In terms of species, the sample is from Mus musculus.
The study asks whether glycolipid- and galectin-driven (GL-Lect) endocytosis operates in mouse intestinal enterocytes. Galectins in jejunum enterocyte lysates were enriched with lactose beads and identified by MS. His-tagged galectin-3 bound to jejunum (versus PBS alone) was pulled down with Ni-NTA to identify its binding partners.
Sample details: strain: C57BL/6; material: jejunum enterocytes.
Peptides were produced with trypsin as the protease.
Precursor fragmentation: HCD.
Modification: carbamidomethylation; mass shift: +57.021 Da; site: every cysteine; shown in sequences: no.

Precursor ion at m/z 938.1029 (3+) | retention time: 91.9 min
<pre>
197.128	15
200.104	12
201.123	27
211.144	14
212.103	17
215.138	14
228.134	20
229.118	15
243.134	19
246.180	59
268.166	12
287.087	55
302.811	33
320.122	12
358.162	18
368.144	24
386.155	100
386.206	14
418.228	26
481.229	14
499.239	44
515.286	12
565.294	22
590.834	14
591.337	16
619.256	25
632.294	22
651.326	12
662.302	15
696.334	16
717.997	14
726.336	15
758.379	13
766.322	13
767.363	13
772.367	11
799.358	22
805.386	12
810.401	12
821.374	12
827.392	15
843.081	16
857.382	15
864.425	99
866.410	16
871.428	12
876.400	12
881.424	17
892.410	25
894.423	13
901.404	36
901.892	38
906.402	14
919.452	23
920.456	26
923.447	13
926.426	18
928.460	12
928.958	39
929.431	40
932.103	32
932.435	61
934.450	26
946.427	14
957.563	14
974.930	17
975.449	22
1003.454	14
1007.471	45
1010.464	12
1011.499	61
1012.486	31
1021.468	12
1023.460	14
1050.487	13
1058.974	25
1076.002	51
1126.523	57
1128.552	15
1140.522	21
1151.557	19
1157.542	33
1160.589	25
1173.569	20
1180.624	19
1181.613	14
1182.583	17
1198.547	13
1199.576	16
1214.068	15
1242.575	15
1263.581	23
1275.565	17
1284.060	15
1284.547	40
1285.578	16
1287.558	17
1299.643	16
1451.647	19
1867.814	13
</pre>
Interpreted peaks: 386.155: b3, 864.425: y8, 1011.499: y9, 932.435: precursor-NH3+++, 246.180: y2, 1126.523: y10, 287.087: b2, 1076.002: y19++, 1007.471: y18++, 499.239: b4, 901.404: b15++, 1157.542: y20++, 932.103: precursor-H2O+++, 201.123: int(LS), 418.228: y4, 892.410: b15-H2O++, 619.256: int(PAMFGD), 1058.974: b18++, 368.144: b3-H2O, 1263.581: y11, 565.294: y5, 799.358: b6, 632.294: y11++, 1173.569: b9, 228.134: int(NL), 1451.647: y13, 358.162: a3, 974.930: b16++, 1275.565: b22-NH3++, 696.334: y6, 726.336: y13++, 1284.060: b22++, 1214.068: y21++, 1242.575: b10-H2O, 662.302: b5, 946.427: b7, 481.229: b4-H2O, 1023.460: b17++, 767.363: y7, 320.122: int(FGD)
Peptide call: (ac)-EDVLYHFNLSTSTHDFPAMFGDVK
Probability correct: 80%